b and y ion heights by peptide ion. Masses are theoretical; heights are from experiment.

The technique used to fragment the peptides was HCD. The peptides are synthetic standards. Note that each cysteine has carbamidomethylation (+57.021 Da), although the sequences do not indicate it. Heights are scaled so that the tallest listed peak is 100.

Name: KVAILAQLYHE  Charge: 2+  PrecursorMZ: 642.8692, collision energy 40
148.060[7] "y1"
228.171[8] "b2"
285.119[100] "y2"
299.208[11] "b3"
412.292[5] "b4"
448.183[26] "y3"
525.376[3] "b5"
561.267[8] "y4"
689.325[3] "y5"
724.472[3] "b7"
760.362[8] "y6"
837.556[1] "b8"
873.446[7] "y7"
986.531[1] "y8"
1057.568[5] "y9"

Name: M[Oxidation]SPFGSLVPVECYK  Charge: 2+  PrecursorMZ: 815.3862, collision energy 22
147.113[2] "y1"
235.075[14] "b2"
310.176[2] "y2"
332.127[1] "b3"
470.207[5] "y3"
479.196[6] "b4"
536.217[3] "b5"
599.249[5] "y4"
623.249[4] "b6"
698.352[97] "y12 2+"
736.333[10] "b7"
741.869[3] "y13 2+"
795.371[100] "y6"
835.402[45] "b8"
894.439[22] "y7"
1007.523[9] "y8"
1031.523[2] "b10"
1094.555[7] "y9"
1151.577[13] "y10"
1160.566[2] "b11"
1298.645[3] "y11"
1395.698[12] "y12"

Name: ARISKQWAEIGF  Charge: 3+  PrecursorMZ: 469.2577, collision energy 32
166.086[100] "y1"
223.108[42] "y2"
228.146[5] "b2"
336.192[1] "y3"
341.230[3] "b3"
342.711[2] "b6 2+"
428.262[8] "b4"
435.751[5] "b7 2+"
471.269[9] "b8 2+"
535.791[22] "b9 2+"
556.357[6] "b5"
592.333[6] "b10 2+"
620.844[7] "b11 2+"
684.415[8] "b6"
870.494[3] "b7"
941.532[4] "b8"
1070.574[4] "b9"

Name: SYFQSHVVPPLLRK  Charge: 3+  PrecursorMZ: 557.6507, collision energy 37
147.113[3] "y1"
251.103[20] "b2"
303.214[3] "y2"
313.721[14] "y5 2+"
362.247[30] "y6 2+"
375.664[4] "b6 2+"
398.171[2] "b3"
416.298[5] "y3"
529.382[8] "y4"
529.845[5] "y9 2+"
573.361[3] "y10 2+"
613.262[2] "b5"
626.435[49] "y5"
710.925[10] "y12 2+"
723.488[100] "y6"
750.321[11] "b6"
822.556[30] "y7"
849.389[12] "b7"
921.624[15] "y8"
948.457[4] "b8"
1058.683[3] "y9"
1145.715[5] "y10"

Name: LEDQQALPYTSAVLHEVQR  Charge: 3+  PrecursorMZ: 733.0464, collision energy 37
175.119[26] "y1"
243.134[74] "b2"
303.178[14] "y2"
334.677[17] "y5 2+"
358.161[32] "b3"
391.219[9] "y6 2+"
402.246[36] "y3"
440.754[5] "y7 2+"
476.272[6] "y8 2+"
486.219[14] "b4"
519.788[13] "y9 2+"
531.289[46] "y4"
570.312[32] "y10 2+"
614.278[7] "b5"
651.844[20] "y11 2+"
668.347[100] "y5"
685.315[10] "b6"
700.370[88] "y12 2+"
756.912[13] "y13 2+"
781.432[94] "y6"
798.399[7] "b7"
880.500[59] "y7"
951.537[34] "y8"
1038.569[61] "y9"
1139.617[71] "y10"
1302.680[28] "y11"
1399.733[93] "y12"
1512.817[6] "y13"
1583.854[3] "y14"

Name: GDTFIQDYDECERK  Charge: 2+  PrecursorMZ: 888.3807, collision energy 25
147.113[3] "y1"
274.103[23] "b3"
303.214[14] "y2"
421.172[46] "b4"
432.257[4] "y3"
534.256[38] "b5"
557.727[2] "y8 2+"
592.287[12] "y4"
621.756[18] "y9 2+"
662.314[10] "b6"
678.298[35] "y10 2+"
721.330[32] "y5"
751.833[30] "y11 2+"
777.341[13] "b7"
802.357[88] "y12 2+"
815.328[3] "b13 2+"
836.357[21] "y6"
859.870[2] "y13 2+"
940.405[5] "b8"
999.420[48] "y7"
1055.432[8] "b9"
1114.447[64] "y8"
1184.474[2] "b10"
1242.505[100] "y9"
1355.590[33] "y10"
1473.547[4] "b12"
1502.658[4] "y11"
1629.649[4] "b13"

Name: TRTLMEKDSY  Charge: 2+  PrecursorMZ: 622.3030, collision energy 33
182.081[60] "y1"
258.156[8] "b2"
269.113[51] "y2"
359.204[4] "b3"
384.140[2] "y3"
430.737[5] "b7 2+"
472.288[21] "b4"
488.250[100] "b8 2+"
512.235[16] "y4"
531.766[64] "b9 2+"
603.328[50] "b5"
641.278[4] "y5"
732.371[81] "b6"
772.318[6] "y6"
860.466[43] "b7"
975.493[31] "b8"
986.450[3] "y8"
1062.525[4] "b9"

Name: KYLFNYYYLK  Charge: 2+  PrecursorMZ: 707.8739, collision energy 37
147.113[100] "y1"
260.197[71] "y2"
292.166[25] "b2"
375.197[50] "y5 2+"
405.250[21] "b3"
423.260[71] "y3"
552.318[11] "b4"
586.324[57] "y4"
666.361[18] "b5"
749.387[29] "y5"
829.424[43] "b6"
863.430[29] "y6"
992.488[25] "b7"
1010.498[43] "y7"
1123.582[32] "y8"
1155.551[11] "b8"
1286.646[18] "y9"